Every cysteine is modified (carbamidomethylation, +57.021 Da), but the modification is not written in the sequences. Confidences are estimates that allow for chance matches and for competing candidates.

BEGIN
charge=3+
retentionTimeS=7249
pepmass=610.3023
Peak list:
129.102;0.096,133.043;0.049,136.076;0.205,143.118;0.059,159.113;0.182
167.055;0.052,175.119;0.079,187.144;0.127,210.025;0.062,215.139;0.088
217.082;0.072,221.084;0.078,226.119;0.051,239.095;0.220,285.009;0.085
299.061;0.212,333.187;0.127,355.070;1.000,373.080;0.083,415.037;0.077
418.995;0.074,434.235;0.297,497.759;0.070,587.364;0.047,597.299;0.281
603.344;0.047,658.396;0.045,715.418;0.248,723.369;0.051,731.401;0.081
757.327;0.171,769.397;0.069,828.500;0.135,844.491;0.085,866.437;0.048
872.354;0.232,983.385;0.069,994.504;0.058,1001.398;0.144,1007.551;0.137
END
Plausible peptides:
#1 KLLTMAGIEDCYTSAR | 0.99
PTMs: only the fixed ones
Chemical formula: C77H129N21O26S2
Calculated monoisotopic mass: 1827.8859 Da
Backbone bonds with an ion: 9 of 15
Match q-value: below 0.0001
Protein match: Small ribosomal subunit protein uS5 (RpS2, P31009)
Protein positions: 195-210
Neutral mass: 1827.885 Da
Residues the ladder does not order: K1-A6, S14-A15
Labelled peaks: [(133.04, "immonium C(cam)"), (136.08, "immonium Y"), (175.12, "y1"), (333.19, "y3"), (434.24, "y4"), (597.30, "y5"), (658.40, "b6"), (715.42, "b7"), (757.33, "y6"), (828.50, "b8"), (872.35, "y7"), (983.39, "y8-H2O"), (1001.40, "y8")]

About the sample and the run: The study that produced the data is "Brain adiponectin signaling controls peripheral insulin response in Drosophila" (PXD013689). Organism: Drosophila melanogaster. The sample: material: whole larvae lysate; extract: anti-Myc immunoprecipitation. Protein digestion was performed with trypsin. Instrument of acquisition: Q Exactive.